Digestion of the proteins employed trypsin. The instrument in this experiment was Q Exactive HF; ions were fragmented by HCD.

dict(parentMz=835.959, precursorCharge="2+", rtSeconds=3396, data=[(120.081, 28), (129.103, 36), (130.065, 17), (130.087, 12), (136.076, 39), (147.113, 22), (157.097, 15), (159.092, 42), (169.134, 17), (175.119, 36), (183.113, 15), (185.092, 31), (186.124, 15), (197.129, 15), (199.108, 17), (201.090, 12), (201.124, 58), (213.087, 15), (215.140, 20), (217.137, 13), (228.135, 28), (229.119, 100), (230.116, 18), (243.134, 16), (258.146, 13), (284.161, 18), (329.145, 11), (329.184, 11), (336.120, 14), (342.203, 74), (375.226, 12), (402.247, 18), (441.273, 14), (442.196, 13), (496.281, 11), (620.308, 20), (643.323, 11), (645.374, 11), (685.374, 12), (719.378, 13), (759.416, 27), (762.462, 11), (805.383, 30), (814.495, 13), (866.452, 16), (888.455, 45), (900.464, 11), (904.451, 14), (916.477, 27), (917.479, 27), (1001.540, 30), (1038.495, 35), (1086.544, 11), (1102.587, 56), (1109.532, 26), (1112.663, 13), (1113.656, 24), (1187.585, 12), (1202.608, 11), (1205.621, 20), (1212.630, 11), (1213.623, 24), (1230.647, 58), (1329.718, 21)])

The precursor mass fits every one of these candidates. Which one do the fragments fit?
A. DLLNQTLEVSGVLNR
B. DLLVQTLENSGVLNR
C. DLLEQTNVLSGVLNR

DLLVQTLENSGVLNR, option B. How many b and y ions does each candidate match? 6 for A, 12 for B and 6 for C.

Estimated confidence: very strong
Ion assignments: 229.119 is b2 | 342.203 is b3 | 201.124 is a2 | 1230.647 is y11 | 1102.587 is y10 | 888.455 is y8 | 175.119 is y1 | 1001.540 is y9 | 759.416 is y7 | 1213.623 is y11-NH3 | 1329.718 is y12 | 402.247 is y3 | 441.273 is b4 | 645.374 is y6 | 329.184 is internal-VQT | 1212.630 is y11-H2O
Likely also present: IMQSSSEVGYDAMAGDFVNMVEK (3+, m/z 836.71): 147.113 is y1 | 375.226 is y3 | 620.308 is y5 | 719.378 is y6 | 866.452 is y7 | 1038.495 is y9 | 1109.532 is y10